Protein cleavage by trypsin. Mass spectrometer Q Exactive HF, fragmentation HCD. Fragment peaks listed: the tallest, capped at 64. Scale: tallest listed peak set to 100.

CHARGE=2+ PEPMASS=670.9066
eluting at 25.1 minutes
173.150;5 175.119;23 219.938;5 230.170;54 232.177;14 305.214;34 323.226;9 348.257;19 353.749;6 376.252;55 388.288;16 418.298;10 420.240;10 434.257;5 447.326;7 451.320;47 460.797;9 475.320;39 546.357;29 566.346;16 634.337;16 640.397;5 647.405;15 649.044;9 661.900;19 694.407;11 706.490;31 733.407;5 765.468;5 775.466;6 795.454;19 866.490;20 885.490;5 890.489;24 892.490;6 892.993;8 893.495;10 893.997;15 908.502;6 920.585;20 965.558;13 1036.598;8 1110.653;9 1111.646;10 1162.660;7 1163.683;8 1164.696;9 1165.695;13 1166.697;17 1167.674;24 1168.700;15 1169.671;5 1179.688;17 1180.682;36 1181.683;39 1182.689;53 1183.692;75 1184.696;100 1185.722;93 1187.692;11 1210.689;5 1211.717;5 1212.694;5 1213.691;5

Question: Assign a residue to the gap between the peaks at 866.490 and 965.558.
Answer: The distance between the peaks is 99.068, which fits the residue mass of valine (V), 99.068.

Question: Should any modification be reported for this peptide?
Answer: Yes, report a TMTpro tag on the N-terminus and a TMTpro tag on K7.

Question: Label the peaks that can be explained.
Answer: {"451.320": "y1", "566.346": "y2", "694.407": "y3", "795.454": "y4", "866.490": "y5", "965.558": "y6", "376.252": "b1", "475.320": "b2", "546.357": "b3", "647.405": "b4", "775.466": "b5", "890.489": "b6", "348.257": "a1", "447.326": "a2", "661.900": "parent-H2O^2", "305.214": "tag ion"}

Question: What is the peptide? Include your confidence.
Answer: [TMTpro]-AVATQDK[TMTpro]
How sure: 99%